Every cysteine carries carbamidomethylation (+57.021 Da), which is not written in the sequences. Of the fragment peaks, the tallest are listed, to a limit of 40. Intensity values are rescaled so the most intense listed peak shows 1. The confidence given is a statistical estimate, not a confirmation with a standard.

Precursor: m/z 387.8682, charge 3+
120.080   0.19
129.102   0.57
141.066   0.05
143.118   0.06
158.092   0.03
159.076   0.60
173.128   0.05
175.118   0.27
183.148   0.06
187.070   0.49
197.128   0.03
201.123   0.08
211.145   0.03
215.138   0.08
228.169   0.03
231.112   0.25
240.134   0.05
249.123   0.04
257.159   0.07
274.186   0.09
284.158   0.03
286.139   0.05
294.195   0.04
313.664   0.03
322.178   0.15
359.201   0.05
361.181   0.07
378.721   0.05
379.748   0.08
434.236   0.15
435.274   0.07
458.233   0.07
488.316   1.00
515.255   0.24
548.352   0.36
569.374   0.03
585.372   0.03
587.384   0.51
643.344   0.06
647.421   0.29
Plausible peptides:
1. EFEIKGPADR, 0.99
Modified residues: none | Molecular formula: C51H80N14O17 | Calculated monoisotopic mass: 1160.5826 Da | Matched intensity: 21% | Bond coverage: 6 of 9 | Protein's organism: Caenorhabditis elegans | Stretches of unproven order: E1-E3, A8-D9
Matched peaks: immonium F = 120.080, y1-NH3 = 158.092, y1 = 175.118, a2 = 249.123, y6-NH3^2+ = 313.664, y6^2+ = 322.178, y3 = 361.181, y7^2+ = 378.721, y8-H2O^2+ = 434.236, y4 = 458.233, y5 = 515.255, y6 = 643.344

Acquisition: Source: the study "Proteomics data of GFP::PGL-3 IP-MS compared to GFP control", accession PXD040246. Derived from Caenorhabditis elegans. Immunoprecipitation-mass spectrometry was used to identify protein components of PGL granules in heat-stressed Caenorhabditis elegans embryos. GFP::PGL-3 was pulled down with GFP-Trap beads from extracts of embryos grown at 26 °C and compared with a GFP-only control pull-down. Conditions of this sample: material: embryos; treatment: heat stress (26 °C); extract: GFP-Trap immunoprecipitation. Proteins were cut into peptides with trypsin. How were the spectra acquired? On Orbitrap Exploris 480, using HCD.